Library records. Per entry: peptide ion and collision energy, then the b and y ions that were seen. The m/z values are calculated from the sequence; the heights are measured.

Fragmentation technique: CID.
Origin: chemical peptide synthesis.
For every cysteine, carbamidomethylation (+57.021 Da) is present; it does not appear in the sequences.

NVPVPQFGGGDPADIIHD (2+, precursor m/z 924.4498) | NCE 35
- 410.240,20 (b4)
- 497.272,20 (y4)
- 719.833,549 (y14++)
- 780.389,100 (y7)
- 782.420,30 (b7)
- 817.894,999 (y16++)
- 839.441,20 (b8)
- 857.931,80 (b17++)
- 867.428,50 (y17++)
- 895.416,10 (y8)
- 896.462,50 (b9)
- 952.437,10 (y9)
- 1009.458,20 (y10)
- 1066.480,50 (y11)
- 1068.511,50 (b11)
- 1213.548,30 (y12)
- 1438.660,180 (y14)
- 1577.796,10 (b16)
- 1634.781,40 (y16)

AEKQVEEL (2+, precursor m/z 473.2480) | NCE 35
- 201.087,280 (b2)
- 229.124,60 (b4++)
- 261.145,270 (y2)
- 278.658,10 (b5++)
- 329.182,90 (b3)
- 343.179,60 (b6++)
- 373.208,40 (y6++)
- 390.187,440 (y3)
- 407.701,999 (b7++)
- 437.729,50 (y7++)
- 457.241,150 (b4)
- 489.255,70 (y4)
- 556.309,579 (b5)
- 617.314,130 (y5)
- 685.352,899 (b6)
- 745.409,689 (y6)
- 814.394,779 (b7)
- 874.452,10 (y7)

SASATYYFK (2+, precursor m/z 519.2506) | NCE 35
- 159.076,130 (b2)
- 246.108,50 (b3)
- 294.181,40 (y2)
- 317.146,30 (b4)
- 418.193,40 (b5)
- 440.216,150 (y7++)
- 457.245,60 (y3)
- 581.257,20 (b6)
- 620.308,120 (y4)
- 721.356,260 (y5)
- 744.320,20 (b7)
- 792.393,170 (y6)
- 879.425,999 (y7)
- 891.388,30 (b8)

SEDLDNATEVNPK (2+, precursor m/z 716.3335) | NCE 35
- 217.082,70 (b2)
- 244.166,310 (y2)
- 332.109,320 (b3)
- 344.187,40 (y6++)
- 358.208,999 (y3)
- 445.193,170 (b4)
- 457.277,310 (y4)
- 494.241,10 (y9++)
- 550.783,30 (y10++)
- 560.220,290 (b5)
- 586.320,400 (y5)
- 608.296,200 (y11++)
- 672.818,10 (y12++)
- 674.263,140 (b6)
- 687.367,879 (y6)
- 745.300,250 (b7)
- 758.404,410 (y7)
- 846.348,110 (b8)
- 872.447,539 (y8)
- 975.390,150 (b9)
- 987.474,849 (y9)
- 1074.459,799 (b10)
- 1100.558,190 (y10)
- 1188.501,480 (b11)
- 1215.585,310 (y11)
- 1285.554,10 (b12)

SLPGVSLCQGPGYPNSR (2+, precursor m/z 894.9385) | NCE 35
- 454.266,10 (b5)
- 473.247,160 (y4)
- 636.310,30 (y5)
- 790.384,50 (y7)
- 794.880,999 (y15++)
- 847.406,60 (y8)
- 942.471,20 (b9)
- 975.464,20 (y9)
- 999.493,30 (b10)
- 1135.495,60 (y10)
- 1248.579,20 (y11)
- 1316.630,130 (b13)
- 1335.611,60 (y12)

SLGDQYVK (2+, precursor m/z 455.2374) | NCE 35
- 147.113,20 (y1)
- 201.123,240 (b2)
- 246.181,10 (y2)
- 258.145,10 (b3)
- 373.172,20 (b4)
- 411.721,20 (y7++)
- 537.303,30 (y4)
- 652.330,20 (y5)
- 709.352,999 (y6)
- 763.362,60 (b7)

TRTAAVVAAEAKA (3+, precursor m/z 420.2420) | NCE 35
- 129.582,75 (b2++)
- 218.150,38 (y2)
- 245.137,57 (y5++)
- 251.143,19 (b5++)
- 280.656,226 (y6++)
- 289.187,132 (y3)
- 300.677,151 (b6++)
- 330.190,283 (y7++)
- 350.211,604 (b7++)
- 359.204,57 (b3)
- 379.724,57 (y8++)
- 385.730,716 (b8++)
- 430.241,38 (b4)
- 485.769,226 (b10++)
- 489.267,453 (y5)
- 501.278,113 (b5)
- 521.288,170 (b11++)
- 560.304,415 (y6)
- 579.336,57 (y12++)
- 585.336,999 (b12++)
- 600.346,302 (b6)
- 659.372,75 (y7)
- 699.415,170 (b7)
- 770.452,19 (b8)
- 1041.569,38 (b11)

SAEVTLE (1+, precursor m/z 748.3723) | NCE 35
- 288.119,49 (b3)
- 362.192,86 (y3)
- 387.187,136 (b4)
- 461.261,62 (y4)
- 488.235,284 (b5)
- 590.303,62 (y5)
- 601.319,999 (b6)

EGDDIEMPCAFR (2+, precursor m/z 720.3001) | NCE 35
- 322.187,50 (y2)
- 391.178,50 (y6++)
- 393.224,30 (y3)
- 417.125,60 (b4)
- 512.241,150 (y8++)
- 530.209,100 (b5)
- 553.255,30 (y4)
- 569.755,20 (y9++)
- 627.268,10 (y10++)
- 650.308,999 (y5)
- 655.779,40 (y11++)
- 659.252,150 (b6)
- 781.348,470 (y6)
- 790.292,260 (b7)
- 910.391,619 (y7)
- 1023.475,80 (y8)
- 1047.376,20 (b9)
- 1118.413,30 (b10)
- 1138.502,40 (y9)
- 1265.481,20 (b11)

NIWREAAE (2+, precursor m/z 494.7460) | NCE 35
- 148.060,50 (y1)
- 219.098,120 (y2)
- 228.134,210 (b2)
- 381.182,30 (y6++)
- 385.701,50 (b6++)
- 414.214,70 (b3)
- 419.177,50 (y4)
- 421.219,150 (b7++)
- 437.725,100 (y7++)
- 570.315,40 (b4)
- 575.278,90 (y5)
- 699.357,40 (b5)
- 761.358,999 (y6)
- 770.394,220 (b6)
- 841.432,340 (b7)

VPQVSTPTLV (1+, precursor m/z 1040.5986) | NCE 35
- 325.187,370 (b3)
- 332.218,20 (y3)
- 424.255,360 (b4)
- 429.271,270 (y4)
- 511.287,80 (b5)
- 530.318,110 (y5)
- 612.335,579 (b6)
- 617.350,40 (y6)
- 709.388,30 (b7)
- 716.419,60 (y7)
- 810.436,140 (b8)
- 844.477,80 (y8)
- 923.520,999 (b9)
- 941.530,210 (y9)

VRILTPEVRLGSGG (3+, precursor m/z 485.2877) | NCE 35
- 220.093,30 (y3)
- 292.200,40 (b5++)
- 323.188,20 (y7++)
- 340.726,20 (b6++)
- 390.198,40 (y5)
- 405.248,70 (b7++)
- 436.235,999 (y9++)
- 454.782,100 (b8++)
- 532.832,70 (b9++)
- 546.299,50 (y6)
- 583.393,300 (b5)
- 589.374,70 (b10++)
- 617.885,110 (b11++)
- 645.368,70 (y7)
- 661.401,150 (b12++)
- 689.912,90 (b13++)
- 774.410,20 (y8)
- 809.488,20 (b7)
- 871.463,20 (y9)

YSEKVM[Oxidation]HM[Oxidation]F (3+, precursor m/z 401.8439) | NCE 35
- 166.086,20 (y1)
- 251.103,50 (b2)
- 313.122,30 (y2)
- 412.693,30 (y6++)
- 446.205,60 (b7++)
- 477.215,260 (y7++)
- 519.723,50 (b8++)
- 520.731,999 (y8++)